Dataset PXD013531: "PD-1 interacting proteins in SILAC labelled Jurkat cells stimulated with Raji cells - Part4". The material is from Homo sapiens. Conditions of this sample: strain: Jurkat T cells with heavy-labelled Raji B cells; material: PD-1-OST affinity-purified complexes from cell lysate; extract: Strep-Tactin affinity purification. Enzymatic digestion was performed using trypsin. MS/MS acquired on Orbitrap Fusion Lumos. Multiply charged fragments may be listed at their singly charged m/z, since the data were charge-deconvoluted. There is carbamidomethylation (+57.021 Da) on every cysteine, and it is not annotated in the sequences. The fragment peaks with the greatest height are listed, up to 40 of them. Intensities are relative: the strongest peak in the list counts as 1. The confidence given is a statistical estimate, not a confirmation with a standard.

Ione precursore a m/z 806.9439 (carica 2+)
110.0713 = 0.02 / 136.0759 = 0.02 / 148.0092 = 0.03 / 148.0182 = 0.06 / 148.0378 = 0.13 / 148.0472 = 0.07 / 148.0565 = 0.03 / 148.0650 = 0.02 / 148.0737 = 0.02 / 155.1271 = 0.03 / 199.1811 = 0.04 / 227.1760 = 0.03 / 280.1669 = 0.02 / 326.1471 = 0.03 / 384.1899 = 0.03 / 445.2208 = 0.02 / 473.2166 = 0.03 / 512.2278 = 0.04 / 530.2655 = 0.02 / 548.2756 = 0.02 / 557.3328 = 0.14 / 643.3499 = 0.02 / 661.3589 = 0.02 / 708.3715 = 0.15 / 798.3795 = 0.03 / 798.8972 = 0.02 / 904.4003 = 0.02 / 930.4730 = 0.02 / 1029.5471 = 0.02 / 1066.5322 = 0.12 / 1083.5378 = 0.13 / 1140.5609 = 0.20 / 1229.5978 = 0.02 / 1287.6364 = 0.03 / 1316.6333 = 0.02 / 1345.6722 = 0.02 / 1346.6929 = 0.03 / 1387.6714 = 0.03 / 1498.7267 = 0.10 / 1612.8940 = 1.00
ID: FR[Label:13C(6)15N(4)]GPFTDVVTTNLK[Label:13C(6)15N(2)]
Probability: 0.55
Not ruled out: other (prob. 0.45)
Precursor neutral mass: 1611.873 Da
Peak annotations: 155.1271 = y1, 930.4730 = b8, 1029.5471 = b9, 1345.6722 = b12